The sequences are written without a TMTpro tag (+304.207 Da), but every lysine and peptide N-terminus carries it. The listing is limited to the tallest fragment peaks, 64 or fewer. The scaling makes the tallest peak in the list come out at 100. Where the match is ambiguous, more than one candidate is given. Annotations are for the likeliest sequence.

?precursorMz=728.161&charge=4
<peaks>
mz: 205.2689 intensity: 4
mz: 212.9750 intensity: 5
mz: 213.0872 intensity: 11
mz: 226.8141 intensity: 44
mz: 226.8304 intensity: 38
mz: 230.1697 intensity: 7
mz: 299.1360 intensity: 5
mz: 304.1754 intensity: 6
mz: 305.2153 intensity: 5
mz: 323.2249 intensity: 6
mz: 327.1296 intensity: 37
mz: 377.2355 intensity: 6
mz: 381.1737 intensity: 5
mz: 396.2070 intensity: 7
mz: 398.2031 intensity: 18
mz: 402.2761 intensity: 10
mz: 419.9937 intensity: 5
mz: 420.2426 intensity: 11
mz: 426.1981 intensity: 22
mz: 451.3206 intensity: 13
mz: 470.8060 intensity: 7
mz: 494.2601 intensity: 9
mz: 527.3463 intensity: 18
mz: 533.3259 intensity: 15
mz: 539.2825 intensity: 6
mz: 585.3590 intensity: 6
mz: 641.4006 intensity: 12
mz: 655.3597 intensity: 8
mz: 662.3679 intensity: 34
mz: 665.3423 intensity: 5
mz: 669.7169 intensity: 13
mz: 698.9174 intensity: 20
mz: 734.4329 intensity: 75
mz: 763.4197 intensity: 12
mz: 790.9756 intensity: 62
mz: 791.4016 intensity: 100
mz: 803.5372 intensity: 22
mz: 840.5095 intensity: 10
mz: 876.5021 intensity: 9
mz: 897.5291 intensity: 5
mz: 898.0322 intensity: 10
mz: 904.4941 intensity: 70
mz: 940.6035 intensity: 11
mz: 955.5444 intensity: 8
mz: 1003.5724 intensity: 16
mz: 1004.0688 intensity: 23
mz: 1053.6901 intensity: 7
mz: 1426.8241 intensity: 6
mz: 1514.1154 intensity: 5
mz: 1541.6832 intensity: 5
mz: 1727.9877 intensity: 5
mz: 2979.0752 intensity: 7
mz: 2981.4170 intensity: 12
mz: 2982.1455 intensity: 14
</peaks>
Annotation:
| m/z | ion |
|---|---|
| 803.5372 | y4 |
| 402.2761 | y4²⁺ |
| 940.6035 | y5 |
| 470.8060 | y5²⁺ |
| 1053.6901 | y6 |
| 527.3463 | y6²⁺ |
| 641.4006 | y8²⁺ |
| 698.9174 | y9²⁺ |
| 734.4329 | y10²⁺ |
| 790.9756 | y11²⁺ |
| 840.5095 | y12²⁺ |
| 897.5291 | y13²⁺ |
| 1003.5724 | y15²⁺ |
| 420.2426 | b1 |
| 533.3259 | b2 |
| 662.3679 | b3 |
| 791.4016 | b4 |
| 904.4941 | b5 |
| 763.4197 | a4 |
| 876.5021 | a5 |
| 213.0872 | PD internal |
| 327.1296 | PDN internal |
| 426.1981 | PDNV internal |
| 539.2825 | PDNVI internal |
| 305.2153 | cleaved tag |
| 898.0322 | y13²⁺+i |
| 1004.0688 | y15²⁺+i |
Proposed peptides:
- DLEEIPDNVIADLDIHPVKR [0.99]
Mods: only the fixed ones
Observed mass: 2908.615 Da
Order taken from the database: P6-D7, L13-D14, P17-R20

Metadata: Enzyme: trypsin. For these measurements the instrument was Orbitrap Fusion Lumos.